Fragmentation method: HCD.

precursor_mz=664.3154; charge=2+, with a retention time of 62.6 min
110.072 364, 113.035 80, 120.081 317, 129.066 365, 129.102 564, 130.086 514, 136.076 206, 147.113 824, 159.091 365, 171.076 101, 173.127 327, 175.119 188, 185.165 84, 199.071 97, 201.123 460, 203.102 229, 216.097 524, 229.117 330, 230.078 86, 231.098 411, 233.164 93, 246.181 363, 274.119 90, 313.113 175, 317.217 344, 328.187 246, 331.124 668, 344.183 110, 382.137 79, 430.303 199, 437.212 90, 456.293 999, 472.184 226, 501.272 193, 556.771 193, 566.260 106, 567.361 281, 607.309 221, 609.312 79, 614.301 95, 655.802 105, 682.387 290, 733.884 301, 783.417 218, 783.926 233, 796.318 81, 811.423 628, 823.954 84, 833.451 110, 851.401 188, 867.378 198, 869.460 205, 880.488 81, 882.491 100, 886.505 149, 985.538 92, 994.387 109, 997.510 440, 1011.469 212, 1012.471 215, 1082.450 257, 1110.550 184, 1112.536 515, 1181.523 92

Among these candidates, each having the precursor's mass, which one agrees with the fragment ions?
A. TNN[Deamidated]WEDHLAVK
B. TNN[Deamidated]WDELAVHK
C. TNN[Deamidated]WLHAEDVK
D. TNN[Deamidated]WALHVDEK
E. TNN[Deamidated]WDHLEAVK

(A)
Matching b and y ions: 14 for A, 9 for B, 10 for C, 8 for D and 11 for E.

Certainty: 99%
Fragment ions: imm H at 110.07 | y1-H2O at 129.10 | y1-NH3 at 130.09 | y1 at 147.11 | imm W at 159.09 | b2-NH3 at 199.07 | b2 at 216.10 | int(NN[Deamidated]) at 230.08 | y2 at 246.18 | b3-H2O at 313.11 | y3 at 317.22 | b3 at 331.12 | int(EDH) at 382.14 | y4 at 430.30 | int(DHLA) at 437.21 | y9^2 at 556.77 | y5 at 567.36 | parent-NH3^2 at 655.80 | y6 at 682.39 | y7 at 811.42 | b8-NH3 at 994.39 | y8 at 997.51 | b9 at 1082.45 | y9 at 1112.54 | b10 at 1181.52